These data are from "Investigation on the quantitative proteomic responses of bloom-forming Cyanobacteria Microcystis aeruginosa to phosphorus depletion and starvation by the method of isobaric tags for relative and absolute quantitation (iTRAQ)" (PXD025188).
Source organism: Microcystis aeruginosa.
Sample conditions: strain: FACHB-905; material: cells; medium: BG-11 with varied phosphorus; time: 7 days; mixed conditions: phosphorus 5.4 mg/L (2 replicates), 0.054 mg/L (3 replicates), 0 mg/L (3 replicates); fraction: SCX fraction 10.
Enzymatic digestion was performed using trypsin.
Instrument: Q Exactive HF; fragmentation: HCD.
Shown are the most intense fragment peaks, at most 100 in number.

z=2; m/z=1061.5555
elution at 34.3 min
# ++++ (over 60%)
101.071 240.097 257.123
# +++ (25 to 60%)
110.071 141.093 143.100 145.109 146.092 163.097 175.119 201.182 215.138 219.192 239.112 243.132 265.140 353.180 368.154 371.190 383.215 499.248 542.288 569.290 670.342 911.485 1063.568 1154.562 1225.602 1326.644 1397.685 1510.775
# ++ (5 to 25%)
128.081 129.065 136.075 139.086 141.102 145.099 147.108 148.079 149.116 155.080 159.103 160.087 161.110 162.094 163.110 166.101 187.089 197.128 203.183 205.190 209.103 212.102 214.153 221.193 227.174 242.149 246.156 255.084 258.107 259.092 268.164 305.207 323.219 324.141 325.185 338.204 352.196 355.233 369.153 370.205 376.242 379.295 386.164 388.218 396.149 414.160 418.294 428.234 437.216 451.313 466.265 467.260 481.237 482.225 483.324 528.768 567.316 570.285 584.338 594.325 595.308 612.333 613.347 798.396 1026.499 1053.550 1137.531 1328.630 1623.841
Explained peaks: y1 at 175.119, y2 at 246.156, y3 at 383.215, y4 at 569.290, y5 at 670.342, y6 at 798.396, y7 at 911.485, y8 at 1026.499, y9 at 1154.562, y10 at 1225.602, y11 at 1326.644, y12 at 1397.685, y13 at 1510.775, y14 at 1623.841, b2 at 243.132, b3 at 371.190, b4 at 499.248, b5 at 612.333, y9-NH3 at 1137.531, b3-H2O at 353.180, b4-H2O at 481.237, b4-NH3 at 482.225, b5-H2O at 594.325, b5-NH3 at 595.308, a2 at 215.138, a5 at 584.338, int(QIL) at 355.233, int(EQQ-H2O) at 368.154, int(QQI) at 370.205, int(EQQ) at 386.164, Q immonium at 101.071, H immonium at 110.071
Match: LEQQILATAQDIQTWHAR [99%]
Mods: none
Elemental formula: C93H148N28O29
Precursor mass error: -0.1 ppm
Explained intensity: 45%
Cleavages seen: 16 of 17
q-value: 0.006
Source protein: TIGR04376 family protein (MAE_28220, B0JJK2)
Location: 56-73
Organism: Microcystis aeruginosa
Measured neutral mass: 2121.096 Da
Order taken from the database: L1-E2